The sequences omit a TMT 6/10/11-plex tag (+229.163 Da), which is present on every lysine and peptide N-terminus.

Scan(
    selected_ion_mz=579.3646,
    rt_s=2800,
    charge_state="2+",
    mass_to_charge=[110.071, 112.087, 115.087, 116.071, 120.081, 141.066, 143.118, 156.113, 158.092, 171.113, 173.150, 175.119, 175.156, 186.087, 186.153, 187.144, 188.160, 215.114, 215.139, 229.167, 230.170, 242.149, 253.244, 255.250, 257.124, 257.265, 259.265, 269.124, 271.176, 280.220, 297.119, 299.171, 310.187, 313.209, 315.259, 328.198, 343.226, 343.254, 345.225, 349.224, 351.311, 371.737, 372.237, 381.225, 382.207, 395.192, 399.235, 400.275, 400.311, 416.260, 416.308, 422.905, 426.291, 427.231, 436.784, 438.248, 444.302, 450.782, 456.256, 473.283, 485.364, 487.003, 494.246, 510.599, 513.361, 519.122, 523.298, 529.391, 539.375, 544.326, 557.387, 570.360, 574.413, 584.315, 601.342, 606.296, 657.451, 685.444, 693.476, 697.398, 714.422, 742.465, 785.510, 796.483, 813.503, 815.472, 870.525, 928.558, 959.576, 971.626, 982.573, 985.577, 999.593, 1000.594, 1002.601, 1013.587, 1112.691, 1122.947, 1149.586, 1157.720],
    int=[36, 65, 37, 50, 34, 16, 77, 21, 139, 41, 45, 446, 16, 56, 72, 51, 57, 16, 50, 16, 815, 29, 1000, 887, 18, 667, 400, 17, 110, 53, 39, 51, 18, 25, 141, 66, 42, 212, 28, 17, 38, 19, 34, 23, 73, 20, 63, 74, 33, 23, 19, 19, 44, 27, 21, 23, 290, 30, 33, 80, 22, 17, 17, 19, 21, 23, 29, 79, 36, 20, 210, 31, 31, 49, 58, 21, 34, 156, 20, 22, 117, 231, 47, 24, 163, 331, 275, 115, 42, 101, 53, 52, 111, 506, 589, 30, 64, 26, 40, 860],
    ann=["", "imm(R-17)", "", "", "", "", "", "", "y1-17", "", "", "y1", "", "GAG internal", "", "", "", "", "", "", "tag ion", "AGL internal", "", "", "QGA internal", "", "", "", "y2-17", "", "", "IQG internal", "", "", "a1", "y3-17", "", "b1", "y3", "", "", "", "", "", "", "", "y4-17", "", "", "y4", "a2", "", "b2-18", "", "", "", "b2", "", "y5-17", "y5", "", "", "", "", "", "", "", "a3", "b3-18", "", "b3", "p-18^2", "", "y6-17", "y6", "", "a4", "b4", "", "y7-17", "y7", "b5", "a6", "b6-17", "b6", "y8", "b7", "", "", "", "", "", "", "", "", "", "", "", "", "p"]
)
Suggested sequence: LTIQGAGLR
Confidence: 0.99
PTMs: only the fixed ones; Calculated mass: 1156.7131 Da; Cleavages seen: 8 of 8; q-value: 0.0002; From protein: Enoyl reductase (ER) domain-containing protein (KIW84_015518, A0A9D5BR15); Residues: 276-284; Protein's organism: Pisum sativum; Observed mass: 1156.715 Da; Stretches of unproven order: none

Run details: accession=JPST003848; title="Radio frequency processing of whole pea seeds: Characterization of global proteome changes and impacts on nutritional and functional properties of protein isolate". The sample comes from Lathyrus oleraceus subsp. oleraceus. Experimental condition: material: seed protein isolate. Digestion enzyme: trypsin. The mass spectrometer was Q Exactive.